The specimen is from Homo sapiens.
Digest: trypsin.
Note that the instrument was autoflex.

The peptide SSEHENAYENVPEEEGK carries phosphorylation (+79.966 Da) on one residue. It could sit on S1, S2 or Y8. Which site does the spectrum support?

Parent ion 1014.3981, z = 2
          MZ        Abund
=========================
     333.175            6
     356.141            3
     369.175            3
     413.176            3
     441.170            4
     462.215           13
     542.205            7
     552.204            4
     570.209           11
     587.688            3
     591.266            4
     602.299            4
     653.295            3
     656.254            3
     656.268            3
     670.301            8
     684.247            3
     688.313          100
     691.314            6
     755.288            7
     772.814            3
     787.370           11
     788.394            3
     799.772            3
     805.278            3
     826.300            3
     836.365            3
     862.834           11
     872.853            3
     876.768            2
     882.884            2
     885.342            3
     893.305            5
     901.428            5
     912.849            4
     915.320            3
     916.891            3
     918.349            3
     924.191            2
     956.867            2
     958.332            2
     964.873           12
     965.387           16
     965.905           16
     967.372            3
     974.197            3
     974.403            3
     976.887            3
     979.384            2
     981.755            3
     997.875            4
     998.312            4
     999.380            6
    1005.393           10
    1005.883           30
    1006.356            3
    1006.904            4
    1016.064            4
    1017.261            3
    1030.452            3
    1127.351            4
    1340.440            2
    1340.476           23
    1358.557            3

Checked against b5 at 570.209, b7 at 755.288 and y14^2 at 862.834: Y8 fits, no fit for S2. The observation of b5 at 570.209, b7 at 755.288 and y14^2 at 862.834 is consistent with Y8 and inconsistent with S1. So it is Y8: SSEHENAY[Phospho]ENVPEEEGK.

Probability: 0.99
Fragment ions:
- 333.175: y3
- 356.141: PEE internal
- 413.176: a4
- 441.170: b4
- 462.215: y4
- 542.205: PEEEG internal
- 552.204: b5-18
- 570.209: b5
- 591.266: y5
- 656.254: a6
- 670.301: y6-18
- 684.247: b6
- 688.313: y6
- 755.288: b7
- 787.370: y7
- 862.834: y14^2
- 901.428: y8
- 912.849: b15^2
- 918.349: y15-18^2
- 965.387: precursor-98^2
- 998.312: b8
- 1005.393: precursor-18^2
- 1005.883: precursor-17^2
- 1030.452: y9
- 1127.351: b9
- 1340.476: b11